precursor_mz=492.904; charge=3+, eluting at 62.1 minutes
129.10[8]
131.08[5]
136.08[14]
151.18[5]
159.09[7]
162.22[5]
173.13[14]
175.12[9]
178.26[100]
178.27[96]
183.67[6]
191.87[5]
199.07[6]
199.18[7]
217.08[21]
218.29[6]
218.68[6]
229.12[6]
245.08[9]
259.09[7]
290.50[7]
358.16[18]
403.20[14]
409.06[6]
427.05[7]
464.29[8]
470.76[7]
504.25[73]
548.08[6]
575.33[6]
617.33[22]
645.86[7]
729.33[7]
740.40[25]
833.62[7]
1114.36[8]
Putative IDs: {"LDELEEMLTNNR": "very high, 99%"}
Mods: none; Elemental formula: C60H101N17O24S; Monoisotopic mass: 1475.6926 Da; Matched intensity: 26%; Cleavages seen: 7 of 11; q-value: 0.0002; Source protein: NADH dehydrogenase [ubiquinone] iron-sulfur protein 2, mitochondrial (NDUFS2, A0A096NQK6); Observed mass: 1475.690 Da
Fragment ions:
y1: 175.12
b2: 229.12
b3: 358.16
y3: 403.20
y4: 504.25
y5: 617.33
b6: 729.33

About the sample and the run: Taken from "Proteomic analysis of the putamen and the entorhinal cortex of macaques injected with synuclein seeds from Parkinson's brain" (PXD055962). Experimental condition: organism: Papio (baboon). Digest: trypsin. Recorded with HCD fragmentation (instrument: Orbitrap Fusion Lumos).